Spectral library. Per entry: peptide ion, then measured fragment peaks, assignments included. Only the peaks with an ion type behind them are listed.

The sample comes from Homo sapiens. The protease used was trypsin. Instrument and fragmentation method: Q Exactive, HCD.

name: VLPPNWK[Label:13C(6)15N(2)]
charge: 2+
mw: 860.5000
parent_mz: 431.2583
|Mass|int|ion|
|---|---|---|
|137.117|5|y1-H2O|
|155.127|5|y1|
|159.092|3|Imm-W|
|183.149|8|int(LP-CO)|
|185.165|79|a2|
|195.114|2|int(PP)|
|211.144|3|int(LP)|
|212.103|8|int(PN)|
|213.160|18|b2|
|276.655|2|y4^2+|
|309.156|8|int(PPN)|
|325.181|57|y5^2+|
|341.207|10|y2|
|398.182|5|int(PNW)|
|438.225|3|y3-NH3|
|455.251|7|y3|
|495.236|7|int(PPNW)|
|534.293|2|y4-H2O|
|535.280|3|y4-NH3|
|552.303|47|y4|
|632.335|4|y5-NH3|
|649.356|100|y5|
Assignment confidence: almost certain, 99%

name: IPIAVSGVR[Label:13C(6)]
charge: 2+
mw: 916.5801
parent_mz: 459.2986
|Mass|int|ion|
|---|---|---|
|181.140|7|y1|
|183.150|72|a2|
|211.145|34|b2|
|282.182|12|int(PIA)|
|337.228|4|y3|
|395.268|5|b4|
|402.757|63|y8^2+|
|407.234|3|y4-NH3|
|424.261|14|y4|
|523.329|18|y5|
|594.368|100|y6|
|707.452|53|y7|
|804.509|22|y8|
Assignment confidence: almost certain, 99%

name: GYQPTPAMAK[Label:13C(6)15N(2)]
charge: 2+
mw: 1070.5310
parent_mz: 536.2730
|Mass|int|ion|
|---|---|---|
|101.072|79|Imm-Q|
|136.076|41|Imm-Y|
|155.127|9|y1|
|193.098|100|a2|
|221.093|36|b2|
|226.164|6|y2|
|263.153|5|y5^2+|
|300.138|14|int(PAM)|
|349.150|4|b3|
|357.205|15|y3|
|367.198|9|int(PTPA)|
|371.175|12|int(PAMA)|
|417.227|28|y8-H2O^2+|
|525.296|72|y5|
|569.274|6|int(PTPAMA)|
|626.343|7|y6|
|705.380|8|y7-H2O|
|723.395|77|y7|
|834.425|12|y8-NH3|
Assignment confidence: almost certain, 99%

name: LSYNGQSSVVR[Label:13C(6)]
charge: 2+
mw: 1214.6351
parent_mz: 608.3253
|Mass|int|ion|
|---|---|---|
|136.076|100|Imm-Y|
|173.129|20|a2|
|181.139|18|y1|
|201.124|19|b2|
|278.115|7|int(YN)|
|280.206|7|y2|
|335.137|9|int(YNG)|
|346.176|6|b3-H2O|
|466.308|12|y4|
|553.338|36|y5|
|664.377|5|y6-NH3|
|681.393|15|y6|
|721.392|5|y7-NH3|
|738.422|64|y7|
|835.439|9|y8-NH3|
|852.467|54|y8|
|998.502|11|y9-NH3|
|1015.524|22|y9|
|1085.531|7|y10-NH3|
|1102.558|26|y10|
Assignment confidence: almost certain, 99%